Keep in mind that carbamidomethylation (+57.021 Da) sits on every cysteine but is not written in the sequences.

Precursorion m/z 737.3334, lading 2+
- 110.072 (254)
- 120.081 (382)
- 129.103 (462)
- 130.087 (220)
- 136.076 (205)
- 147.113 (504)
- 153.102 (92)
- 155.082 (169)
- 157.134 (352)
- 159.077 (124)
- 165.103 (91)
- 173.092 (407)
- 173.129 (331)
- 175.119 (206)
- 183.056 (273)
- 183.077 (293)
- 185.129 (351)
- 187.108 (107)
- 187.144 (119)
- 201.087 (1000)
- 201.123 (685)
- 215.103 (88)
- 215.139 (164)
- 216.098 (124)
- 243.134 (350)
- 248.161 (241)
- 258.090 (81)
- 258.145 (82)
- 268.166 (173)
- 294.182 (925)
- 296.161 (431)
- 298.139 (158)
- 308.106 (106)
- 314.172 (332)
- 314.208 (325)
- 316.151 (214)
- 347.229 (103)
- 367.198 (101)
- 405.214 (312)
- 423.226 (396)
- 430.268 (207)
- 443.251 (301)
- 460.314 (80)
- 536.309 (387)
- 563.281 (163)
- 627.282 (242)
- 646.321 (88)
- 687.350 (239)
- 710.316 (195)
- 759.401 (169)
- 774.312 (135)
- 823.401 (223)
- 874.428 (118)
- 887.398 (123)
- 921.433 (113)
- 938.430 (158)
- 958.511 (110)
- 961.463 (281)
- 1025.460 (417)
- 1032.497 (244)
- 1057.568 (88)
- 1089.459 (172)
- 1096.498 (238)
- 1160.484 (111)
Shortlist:
#1 EALASDLM(ox)GM(ox)FEK (firm, 99%)
PTMs: oxidation on M8 and oxidation on M10 | Molecular formula: C62H100N14O23S2 | Calculated monoisotopic mass: 1472.6527 Da | Precursor mass error: -0.3 ppm | Share of listed intensity explained: 46% | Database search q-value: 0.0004 | Observed mass: 1472.652 Da | Order not shown by the fragments: E1-A2, S5-D6, G9-M10, F11-E12
Fragment annotation: 147.113 = y1; 423.226 = y3; 627.282 = y5; 774.312 = y6; 887.398 = y7; 1089.459 = y9; 201.087 = b2; 314.172 = b3; 129.103 = y1-H2O; 130.087 = y1-NH3; 258.145 = y2-H2O; 405.214 = y3-H2O; 563.281 = y5-CH4SO; 710.316 = y6-CH4SO; 823.401 = y7-CH4SO; 938.430 = y8-CH4SO; 1025.460 = y9-CH4SO; 1096.498 = y10-CH4SO; 183.077 = b2-H2O; 296.161 = b3-H2O; 367.198 = b4-H2O; 173.092 = a2; 298.139 = internal-SDL-H2O; 316.151 = internal-SDL; 120.081 = Imm-F

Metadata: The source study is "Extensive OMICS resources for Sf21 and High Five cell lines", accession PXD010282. Species in the dataset: Spodoptera frugiperda and Trichoplusia ni. Recorded for this sample: strain: Sf21; material: cells; extract: tryptic peptides, high pH reversed-phase prefractionated; method: MaxQuant Andromeda peak list, HCD FTMS. The digesting enzyme was trypsin. Fragments with a clear isotope pattern were recalculated as singly charged ions.